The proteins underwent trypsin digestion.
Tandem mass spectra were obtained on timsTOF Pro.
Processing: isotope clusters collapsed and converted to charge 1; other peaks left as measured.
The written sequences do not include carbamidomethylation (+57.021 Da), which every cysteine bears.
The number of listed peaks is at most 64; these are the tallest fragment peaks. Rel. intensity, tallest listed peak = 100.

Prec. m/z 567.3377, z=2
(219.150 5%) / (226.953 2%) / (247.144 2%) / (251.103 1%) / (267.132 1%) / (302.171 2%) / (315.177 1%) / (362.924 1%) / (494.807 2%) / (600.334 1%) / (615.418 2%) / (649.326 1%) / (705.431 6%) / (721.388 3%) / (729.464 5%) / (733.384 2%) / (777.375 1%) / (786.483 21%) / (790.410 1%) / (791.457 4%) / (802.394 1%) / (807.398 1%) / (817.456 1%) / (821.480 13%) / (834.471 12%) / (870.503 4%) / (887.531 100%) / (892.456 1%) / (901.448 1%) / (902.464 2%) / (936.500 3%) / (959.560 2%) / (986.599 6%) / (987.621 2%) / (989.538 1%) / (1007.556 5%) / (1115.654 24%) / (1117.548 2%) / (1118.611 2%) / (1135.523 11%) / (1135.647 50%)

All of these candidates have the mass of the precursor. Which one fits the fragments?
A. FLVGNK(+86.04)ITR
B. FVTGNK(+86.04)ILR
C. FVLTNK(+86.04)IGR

B. b and y ions that find a matching peak: 2 for A, 8 for B and 4 for C.

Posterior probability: 0.90
Fragment annotation: 219.150 is a2+, 247.144 is b2+, 615.418 is y4+, 729.464 is y5+, 733.384 is b6+, 786.483 is y6+, 870.503 is y7-NH3+, 887.531 is y7+, 959.560 is b8+, 986.599 is y8+